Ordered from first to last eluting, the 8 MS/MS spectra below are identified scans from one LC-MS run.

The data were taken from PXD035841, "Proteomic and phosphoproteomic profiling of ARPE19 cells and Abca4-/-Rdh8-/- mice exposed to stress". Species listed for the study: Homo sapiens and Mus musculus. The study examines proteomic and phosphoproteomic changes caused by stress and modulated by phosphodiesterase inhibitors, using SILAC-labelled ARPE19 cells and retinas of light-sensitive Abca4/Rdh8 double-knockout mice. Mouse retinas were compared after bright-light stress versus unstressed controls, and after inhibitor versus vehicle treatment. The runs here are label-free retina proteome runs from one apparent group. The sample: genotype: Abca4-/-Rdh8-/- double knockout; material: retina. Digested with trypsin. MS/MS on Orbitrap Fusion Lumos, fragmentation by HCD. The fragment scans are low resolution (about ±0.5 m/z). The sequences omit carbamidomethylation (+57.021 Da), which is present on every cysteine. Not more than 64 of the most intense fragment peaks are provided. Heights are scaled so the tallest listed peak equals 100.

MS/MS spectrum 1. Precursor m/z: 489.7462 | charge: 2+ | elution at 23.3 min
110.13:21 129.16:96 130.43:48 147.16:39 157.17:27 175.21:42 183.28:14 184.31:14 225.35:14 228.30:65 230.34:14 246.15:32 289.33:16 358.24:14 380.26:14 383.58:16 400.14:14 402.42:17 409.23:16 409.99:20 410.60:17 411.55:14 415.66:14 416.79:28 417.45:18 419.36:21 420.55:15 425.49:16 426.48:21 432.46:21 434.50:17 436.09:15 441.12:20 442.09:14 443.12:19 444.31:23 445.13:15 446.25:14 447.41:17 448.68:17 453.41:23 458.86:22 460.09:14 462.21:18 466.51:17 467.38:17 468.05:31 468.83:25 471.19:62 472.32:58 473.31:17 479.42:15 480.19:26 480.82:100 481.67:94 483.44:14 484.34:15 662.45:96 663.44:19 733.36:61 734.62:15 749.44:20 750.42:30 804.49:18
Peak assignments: 662.45 y7, 804.49 y9 +AA, 175.21 b2 +SS, 129.16 y1-H2O, 157.17 b2-H2O, 147.16 y1 or a2, 228.30 y2-H2O or b3-H2O, 246.15 y2 or b3, 733.36 y8 or b9, 480.82 prec-H2O^2+, 663.44 y7 isotope
Possible identities:
1) SSAAGSSNAVK (99%)
Share of listed intensity explained: 34%
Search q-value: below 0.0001
Source protein: Rab-like protein 3 (Rabl3, Q9D4V7)
Location: 185-195

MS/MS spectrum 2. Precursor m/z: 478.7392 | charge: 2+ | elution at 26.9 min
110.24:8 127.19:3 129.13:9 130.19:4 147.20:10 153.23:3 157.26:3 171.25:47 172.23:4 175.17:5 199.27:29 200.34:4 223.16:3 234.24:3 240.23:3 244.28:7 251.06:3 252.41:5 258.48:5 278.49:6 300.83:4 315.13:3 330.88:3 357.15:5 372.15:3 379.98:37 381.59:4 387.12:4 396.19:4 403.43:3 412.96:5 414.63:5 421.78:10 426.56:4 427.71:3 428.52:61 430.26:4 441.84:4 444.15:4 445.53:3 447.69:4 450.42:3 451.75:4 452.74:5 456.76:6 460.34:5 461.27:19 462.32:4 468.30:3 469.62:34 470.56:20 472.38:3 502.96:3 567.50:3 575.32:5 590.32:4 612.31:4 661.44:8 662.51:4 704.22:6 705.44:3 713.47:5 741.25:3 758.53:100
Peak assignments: 147.20 y1 +K, 461.27 y4 +GQE, 590.32 y5 +E, 661.44 y6 +A, 758.53 y7 +P, 379.98 y7^2+, 428.52 y8^2+ +P, 199.27 b2 +TP, 129.13 y1-H2O, 171.25 a2, 469.62 prec-H2O^2+, 462.32 y4 isotope, 662.51 y6 isotope
Possible identities:
1) TPPAEGQEK (99%)
Share of listed intensity explained: 61%
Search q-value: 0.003
Source protein: Translin-associated protein X (Tsnax, Q9QZE7)
Location: 165-173

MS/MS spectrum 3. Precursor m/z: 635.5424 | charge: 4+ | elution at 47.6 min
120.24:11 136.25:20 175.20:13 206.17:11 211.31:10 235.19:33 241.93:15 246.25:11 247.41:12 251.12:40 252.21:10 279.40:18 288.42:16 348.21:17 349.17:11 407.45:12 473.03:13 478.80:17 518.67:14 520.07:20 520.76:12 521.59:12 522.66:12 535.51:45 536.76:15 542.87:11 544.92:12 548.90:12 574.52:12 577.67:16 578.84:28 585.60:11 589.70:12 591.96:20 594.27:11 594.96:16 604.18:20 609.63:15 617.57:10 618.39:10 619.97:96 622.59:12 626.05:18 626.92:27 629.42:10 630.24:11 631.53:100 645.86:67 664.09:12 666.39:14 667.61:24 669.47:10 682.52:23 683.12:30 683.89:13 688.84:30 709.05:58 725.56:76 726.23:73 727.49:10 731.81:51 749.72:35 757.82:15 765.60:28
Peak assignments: 175.20 y1 +R, 288.42 y2 +L, 535.51 y4 +SC, 709.05 y11^2+, 765.60 y12^2+ +I, 645.86 y15^3+ +YEL, 688.84 y16^3+ +E, 731.81 y17^3+ +Q, 235.19 b2 +M(+15.99)S, 348.21 b3 +I, 136.25 imm(Y)
Possible identities:
1) M(+15.99)SIQEYELIHQDKEDESCLR (99%)
Share of listed intensity explained: 26%
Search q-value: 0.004
Source protein: Phosducin (Pdc, Q9QW08)
Location: 70-89

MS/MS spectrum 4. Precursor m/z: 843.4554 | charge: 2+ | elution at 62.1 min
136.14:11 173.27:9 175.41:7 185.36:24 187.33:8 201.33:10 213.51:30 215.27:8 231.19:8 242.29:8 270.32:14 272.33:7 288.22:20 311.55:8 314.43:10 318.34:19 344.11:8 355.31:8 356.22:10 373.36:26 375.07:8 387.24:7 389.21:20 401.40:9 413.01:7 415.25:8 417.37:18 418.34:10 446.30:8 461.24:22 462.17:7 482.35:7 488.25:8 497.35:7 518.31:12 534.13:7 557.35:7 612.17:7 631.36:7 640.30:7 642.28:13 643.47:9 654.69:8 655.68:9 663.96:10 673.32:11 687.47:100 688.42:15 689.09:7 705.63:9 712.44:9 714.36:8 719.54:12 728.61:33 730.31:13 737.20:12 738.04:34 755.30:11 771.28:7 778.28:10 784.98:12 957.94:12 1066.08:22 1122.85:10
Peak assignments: 446.30 y4, 642.28 y6 +PV, 755.30 y7 +L, 215.27 b2 +IT, 344.11 b3 +E, 415.25 b4 +A, 187.33 a2, 387.24 a4, 488.25 a5
Possible identities:
1) ITEATSNDVLPVLTGR (90%)
Share of listed intensity explained: 9%
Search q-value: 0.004
Source protein: Type II inositol 3,4-bisphosphate 4-phosphatase (Inpp4b, Q6P1Y8)
Location: 682-697

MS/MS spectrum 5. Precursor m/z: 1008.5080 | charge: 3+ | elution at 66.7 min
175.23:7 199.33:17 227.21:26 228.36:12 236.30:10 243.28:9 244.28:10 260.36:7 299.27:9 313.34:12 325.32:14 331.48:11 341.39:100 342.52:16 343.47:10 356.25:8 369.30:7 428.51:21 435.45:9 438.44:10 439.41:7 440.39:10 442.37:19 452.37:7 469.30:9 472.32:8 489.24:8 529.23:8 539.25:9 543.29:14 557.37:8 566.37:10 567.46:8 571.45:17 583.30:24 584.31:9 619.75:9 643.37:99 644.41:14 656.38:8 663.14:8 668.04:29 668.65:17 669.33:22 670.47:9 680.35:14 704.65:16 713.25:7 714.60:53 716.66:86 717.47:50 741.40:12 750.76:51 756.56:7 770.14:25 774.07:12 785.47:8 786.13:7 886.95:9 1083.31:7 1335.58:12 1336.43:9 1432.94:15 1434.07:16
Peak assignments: 175.23 y1 +R, 489.24 y4 +SLN, 643.37 y6 +PG, 714.60 y7 +A, 750.76 y15^2+, 299.27 b3 +QVA, 472.32 y4-NH3, 529.23 y5-NH3, 469.30 a5, 644.41 y6 isotope
Possible identities:
1) QVAPTCLVVDPSSAVPTENSTGVAPGSLNR (90%)
Share of listed intensity explained: 24%
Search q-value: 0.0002
Source protein: Isoform 2 of C-terminal-binding protein 2 (Ctbp2, P56546-2)
Location: 220-249

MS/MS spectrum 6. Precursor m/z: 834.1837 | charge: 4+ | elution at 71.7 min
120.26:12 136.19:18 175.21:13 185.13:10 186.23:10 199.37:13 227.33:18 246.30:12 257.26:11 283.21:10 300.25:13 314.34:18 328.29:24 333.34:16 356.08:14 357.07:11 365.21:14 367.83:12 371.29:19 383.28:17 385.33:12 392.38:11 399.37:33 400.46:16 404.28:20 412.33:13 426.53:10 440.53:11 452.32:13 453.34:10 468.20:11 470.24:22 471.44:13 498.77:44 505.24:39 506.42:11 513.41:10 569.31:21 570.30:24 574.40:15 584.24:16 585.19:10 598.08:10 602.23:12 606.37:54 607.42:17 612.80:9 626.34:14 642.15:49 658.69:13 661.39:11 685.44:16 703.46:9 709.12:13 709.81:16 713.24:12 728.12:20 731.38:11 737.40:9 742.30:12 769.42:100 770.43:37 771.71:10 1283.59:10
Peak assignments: 175.21 y1 +R, 246.30 y2 +A, 333.34 y3 +S, 404.28 y4 +A, 505.24 y5 +T, 606.37 y6 +T, 769.42 y7 +Y, 385.33 y7^2+, 642.15 y12^2+, 685.44 y13^2+ +S, 257.26 b4, 328.29 b5 +A, 399.37 b6 +A, 569.31 b8 +VA, 626.34 b9 +G, 1283.59 b27^2+, 300.25 a5, 371.29 a6, 136.19 imm(Y), 506.42 y5 isotope, 607.42 y6 isotope, 770.43 y7 isotope
Possible identities:
1) GGAAAAVAGLECASLLDKPVLSPESSIYTTASAR (90%)
Share of listed intensity explained: 49%
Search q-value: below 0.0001
Source protein: Potassium voltage-gated channel subfamily B member 1 (Kcnb1, Q03717)
Location: 698-731

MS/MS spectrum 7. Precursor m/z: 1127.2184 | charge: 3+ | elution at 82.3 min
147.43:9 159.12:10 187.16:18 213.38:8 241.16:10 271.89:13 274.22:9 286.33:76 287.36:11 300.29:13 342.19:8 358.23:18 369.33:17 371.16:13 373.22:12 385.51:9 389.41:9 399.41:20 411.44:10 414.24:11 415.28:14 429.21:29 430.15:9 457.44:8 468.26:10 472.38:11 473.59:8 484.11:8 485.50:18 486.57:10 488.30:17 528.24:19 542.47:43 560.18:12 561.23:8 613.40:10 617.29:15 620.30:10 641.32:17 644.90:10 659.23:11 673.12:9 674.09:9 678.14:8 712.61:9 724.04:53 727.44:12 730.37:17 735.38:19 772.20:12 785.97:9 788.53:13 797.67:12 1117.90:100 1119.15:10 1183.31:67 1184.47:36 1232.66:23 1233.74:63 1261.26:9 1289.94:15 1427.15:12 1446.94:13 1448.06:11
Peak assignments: 371.16 y3 +HSK, 735.38 y7, 1446.94 y14, 724.04 y14^2+, 797.67 y15^2+ +F, 1117.90 y21^2+, 1183.31 y22^2+ +M, 1232.66 y23^2+ +V, 1427.15 y26^2+ +DCL, 187.16 b2 +DA, 286.33 b3 +V, 399.41 b4 +L, 528.24 b5 +E, 159.12 a2, 1448.06 y14 isotope
Possible identities:
1) DAVLEDCLVMPDSEIVFPLDMGVVGHVAHSK (90%)
Share of listed intensity explained: 41%
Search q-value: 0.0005
Source protein: Rod cGMP-specific 3',5'-cyclic phosphodiesterase subunit alpha (Pde6a, P27664)
Location: 118-148

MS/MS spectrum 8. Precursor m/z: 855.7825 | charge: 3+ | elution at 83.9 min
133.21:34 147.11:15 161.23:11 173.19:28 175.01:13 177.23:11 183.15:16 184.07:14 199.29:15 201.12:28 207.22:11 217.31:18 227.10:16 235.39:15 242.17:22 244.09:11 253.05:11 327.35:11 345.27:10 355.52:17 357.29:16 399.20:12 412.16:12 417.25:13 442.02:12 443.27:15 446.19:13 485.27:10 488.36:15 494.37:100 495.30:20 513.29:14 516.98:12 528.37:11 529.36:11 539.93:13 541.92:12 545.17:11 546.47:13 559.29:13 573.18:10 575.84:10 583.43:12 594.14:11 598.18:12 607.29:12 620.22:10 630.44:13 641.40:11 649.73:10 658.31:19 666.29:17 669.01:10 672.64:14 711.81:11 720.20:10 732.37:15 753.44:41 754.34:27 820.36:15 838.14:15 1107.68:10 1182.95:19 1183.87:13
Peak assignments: 147.11 y1 +K, 199.29 y3^2+ +HL, 494.37 y4 +P, 666.29 y6 +GD, 753.44 y7 +S, 1107.68 y10 +QIL, 732.37 y14^2+, 201.12 b2 +VT, 417.25 b4 +SE, 545.17 b6 +GA, 658.31 b7 +L, 242.17 y2-H2O, 183.15 b2-H2O, 399.20 b4-H2O, 173.19 a2, 446.19 a5 or y12^3+, 495.30 y4 isotope
Possible identities:
1) VTSEGALAEMLGADLQILSGDPHLK (90%)
Share of listed intensity explained: 39%
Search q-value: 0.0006
Source protein: Retinol-binding protein 3 (Rbp3, P49194)
Location: 973-997